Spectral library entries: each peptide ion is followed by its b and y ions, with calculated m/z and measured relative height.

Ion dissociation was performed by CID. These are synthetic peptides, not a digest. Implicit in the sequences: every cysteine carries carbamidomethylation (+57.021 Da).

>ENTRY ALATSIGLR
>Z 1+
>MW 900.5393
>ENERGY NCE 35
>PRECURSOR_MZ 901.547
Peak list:
- 830.509,39 <y8>
- 727.435,67 <b8>
- 717.425,94 <y7>
- 646.388,100 <y6>
- 614.351,61 <b7>
- 557.329,44 <b6>
- 545.341,89 <y5>
- 458.309,89 <y4>
- 444.245,39 <b5>
- 357.213,22 <b4>
- 345.224,44 <y3>
- 288.203,39 <y2>
//

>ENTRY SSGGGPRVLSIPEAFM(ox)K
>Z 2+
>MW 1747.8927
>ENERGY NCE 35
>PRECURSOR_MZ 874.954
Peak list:
- 1602.794,3 <b16>
- 1455.759,20 <b15>
- 1308.691,17 <b14>
- 1237.654,29 <b13>
- 1108.611,2 <b12>
- 1051.549,2 <y9>
- 1011.558,100 <b11>
- 938.465,7 <y8>
- 898.474,4 <b10>
- 851.433,4 <y7>
- 831.438,1 <y16++>
- 811.442,13 <b9>
- 801.901,4 <b16++>
- 787.922,5 <y15++>
- 759.411,1 <y14++>
- 738.349,54 <y6>
- 730.900,2 <y13++>
- 728.383,4 <b15++>
- 702.389,3 <y12++>
- 698.358,2 <b8>
- 654.849,4 <b14++>
- 641.296,1 <y5>
- 619.330,2 <b13++>
- 599.290,2 <b7>
- 575.812,1 <y10++>
- 512.254,12 <y4>
- 441.217,5 <y3>
- 294.148,5 <y2>
//

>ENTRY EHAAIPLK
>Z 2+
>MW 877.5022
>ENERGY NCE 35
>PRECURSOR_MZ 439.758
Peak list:
- 732.404,8 <b7>
- 619.320,2 <b6>
- 612.408,100 <y6>
- 541.371,32 <y5>
- 522.267,16 <b5>
- 470.334,28 <y4>
- 409.183,9 <b4>
- 375.237,27 <y7++>
- 357.250,82 <y3>
- 338.146,14 <b3>
- 310.164,2 <b6++>
- 267.109,40 <b2>
- 260.197,2 <y2>
- 147.113,8 <y1>
//

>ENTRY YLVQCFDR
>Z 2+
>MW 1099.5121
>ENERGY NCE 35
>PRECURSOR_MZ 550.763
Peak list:
- 937.456,4 <y7>
- 926.408,5 <b7>
- 824.372,100 <y6>
- 811.381,2 <b6>
- 725.304,67 <y5>
- 664.312,3 <b5>
- 597.245,33 <y4>
- 504.282,7 <b4>
- 469.232,3 <y7++>
- 437.214,9 <y3>
- 412.690,22 <y6++>
- 376.223,14 <b3>
- 363.155,2 <y5++>
- 290.146,4 <y2>
- 277.155,52 <b2>
- 175.119,3 <y1>
//

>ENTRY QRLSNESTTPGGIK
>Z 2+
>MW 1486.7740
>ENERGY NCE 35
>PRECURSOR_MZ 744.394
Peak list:
- 1359.723,3 <y13>
- 1341.676,23 <b13>
- 1228.592,18 <b12>
- 1203.622,12 <y12>
- 1171.570,6 <b11>
- 1090.537,6 <y11>
- 1017.496,74 <b9>
- 1003.505,4 <y10>
- 916.448,14 <b8>
- 889.463,6 <y9>
- 815.401,6 <b7>
- 760.420,19 <y8>
- 728.369,23 <b6>
- 680.365,12 <y13++>
- 673.388,6 <y7>
- 671.341,11 <b13++>
- 614.799,3 <b12++>
- 602.314,2 <y12++>
- 599.326,5 <b5>
- 586.289,2 <b11++>
- 572.340,15 <y6>
- 509.252,2 <b9++>
- 502.256,1 <y10++>
- 485.283,3 <b4>
- 471.293,100 <y5>
- 408.204,2 <b7++>
- 398.251,3 <b3>
- 374.240,5 <y4>
- 317.218,5 <y3>
- 285.167,4 <b2>
- 260.197,3 <y2>
//

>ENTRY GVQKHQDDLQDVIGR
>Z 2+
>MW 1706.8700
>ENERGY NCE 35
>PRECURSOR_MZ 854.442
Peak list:
- 1533.766,2 <b14>
- 1476.744,27 <b13>
- 1423.729,8 <y12>
- 1363.660,8 <b12>
- 1295.634,100 <y11>
- 1264.592,35 <b11>
- 1158.575,48 <y10>
- 1149.565,12 <b10>
- 1030.516,27 <y9>
- 1021.506,5 <b9>
- 915.489,43 <y8>
- 908.422,32 <b8>
- 825.932,15 <y14++>
- 800.462,55 <y7>
- 793.395,45 <b7>
- 776.397,20 <y13++>
- 767.386,50 <b14++>
- 738.876,38 <b13++>
- 712.368,22 <y12++>
- 687.378,10 <y6>
- 682.334,15 <b12++>
- 678.368,15 <b6>
- 648.321,50 <y11++>
- 632.799,15 <b11++>
- 579.791,15 <y10++>
- 575.286,2 <b10++>
- 559.320,12 <y5>
- 550.310,12 <b5>
- 511.257,10 <b9++>
- 458.248,5 <y8++>
- 454.715,2 <b8++>
- 444.293,40 <y4>
- 413.251,5 <b4>
- 397.201,5 <b7++>
- 345.224,12 <y3>
- 285.156,10 <b3>
//

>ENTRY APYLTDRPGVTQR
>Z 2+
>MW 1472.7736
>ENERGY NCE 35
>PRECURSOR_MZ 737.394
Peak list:
- 1299.669,20 <b12>
- 1171.611,4 <b11>
- 1142.628,2 <y10>
- 1070.563,9 <b10>
- 1029.544,2 <y9>
- 971.495,2 <b9>
- 928.496,2 <y8>
- 817.420,27 <b7>
- 813.469,73 <y7>
- 701.875,9 <y12++>
- 661.319,52 <b6>
- 657.368,100 <y6>
- 653.349,35 <y11++>
- 650.338,4 <b12++>
- 571.817,17 <y10++>
- 560.315,8 <y5>
- 546.292,5 <b5>
- 515.275,4 <y9++>
- 503.294,2 <y4>
- 486.251,2 <b9++>
- 464.752,2 <y8++>
- 457.740,3 <b8++>
- 445.245,9 <b4>
- 407.238,85 <y7++>
- 404.225,6 <y3>
- 332.160,12 <b3>
- 303.178,3 <y2>
//

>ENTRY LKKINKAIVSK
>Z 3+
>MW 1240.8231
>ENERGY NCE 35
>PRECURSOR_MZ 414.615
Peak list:
- 872.556,5 <y8>
- 796.540,2 <b7>
- 759.472,4 <y7>
- 725.503,1 <b6>
- 645.429,3 <y6>
- 597.408,3 <b5>
- 564.877,38 <y10++>
- 548.366,17 <b10++>
- 517.334,32 <y5>
- 504.850,12 <b9++>
- 500.829,100 <y9++>
- 483.365,13 <b4>
- 455.316,14 <b8++>
- 446.297,22 <y4>
- 436.782,9 <y8++>
- 398.774,23 <b7++>
- 380.240,9 <y7++>
- 370.281,4 <b3>
- 363.255,32 <b6++>
- 333.213,12 <y3>
- 323.218,5 <y6++>
- 299.208,2 <b5++>
- 259.171,3 <y5++>
- 242.186,11 <b2>
- 234.145,11 <y2>
- 185.644,2 <b3++>
- 147.113,5 <y1>
//

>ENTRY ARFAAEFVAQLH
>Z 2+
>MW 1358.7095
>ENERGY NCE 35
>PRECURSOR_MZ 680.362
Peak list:
- 1204.647,100 <b11>
- 1132.579,5 <y10>
- 1091.563,49 <b10>
- 985.510,2 <y9>
- 963.505,21 <b9>
- 914.473,3 <y8>
- 892.468,35 <b8>
- 843.436,3 <y7>
- 793.399,16 <b7>
- 714.393,8 <y6>
- 646.331,17 <b6>
- 644.844,3 <y11++>
- 602.827,11 <b11++>
- 567.325,17 <y5>
- 566.793,1 <y10++>
- 546.285,7 <b10++>
- 517.288,4 <b5>
- 493.259,2 <y9++>
- 482.256,34 <b9++>
- 468.257,16 <y4>
- 446.251,12 <b4>
- 397.219,5 <y3>
- 375.214,2 <b3>
- 269.161,14 <y2>
- 228.146,1 <b2>
//

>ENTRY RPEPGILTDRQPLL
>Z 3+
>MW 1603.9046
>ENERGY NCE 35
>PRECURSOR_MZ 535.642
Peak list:
- 842.473,8 <y7>
- 763.446,4 <b7>
- 741.425,6 <y6>
- 737.412,100 <b13++>
- 724.909,1 <y13++>
- 680.870,7 <b12++>
- 676.383,5 <y12++>
- 650.362,12 <b6>
- 632.344,54 <b11++>
- 626.398,5 <y5>
- 611.861,2 <y11++>
- 568.315,6 <b10++>
- 490.264,5 <b9++>
- 480.257,2 <b4>
- 478.282,10 <y8++>
- 470.297,6 <y4>
- 432.751,10 <b8++>
- 421.740,16 <y7++>
- 383.204,5 <b3>
- 382.227,8 <b7++>
- 342.239,18 <y3>
- 325.685,2 <b6++>
- 245.186,2 <y2>
//

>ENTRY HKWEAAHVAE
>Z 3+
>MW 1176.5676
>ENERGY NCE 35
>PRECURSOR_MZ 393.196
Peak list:
- 597.299,15 <y6>
- 581.283,2 <b4>
- 526.262,10 <y5>
- 515.765,100 <b9++>
- 480.246,66 <b8++>
- 456.714,18 <y8++>
- 455.225,2 <y4>
- 452.240,5 <b3>
- 430.712,64 <b7++>
- 363.674,2 <y7++>
- 362.182,4 <b6++>
- 326.664,9 <b5++>
- 318.166,10 <y3>
- 299.153,4 <y6++>
- 291.145,10 <b4++>
- 266.161,4 <b2>
- 228.116,2 <y4++>
- 226.624,4 <b3++>
- 219.098,16 <y2>
- 148.060,32 <y1>
//

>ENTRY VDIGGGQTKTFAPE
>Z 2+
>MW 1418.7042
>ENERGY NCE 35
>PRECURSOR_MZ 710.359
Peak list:
- 1175.605,100 <b12>
- 1104.568,16 <b11>
- 1092.532,3 <y11>
- 1035.510,2 <y10>
- 978.489,1 <y9>
- 957.500,3 <b10>
- 921.468,2 <y8>
- 856.452,4 <b9>
- 793.409,4 <y7>
- 728.357,2 <b8>
- 692.361,7 <y6>
- 660.825,2 <y13++>
- 636.833,4 <b13++>
- 627.310,6 <b7>
- 603.312,8 <y12++>
- 588.306,4 <b12++>
- 564.266,2 <y5>
- 316.150,6 <y3>
- 245.113,38 <y2>
//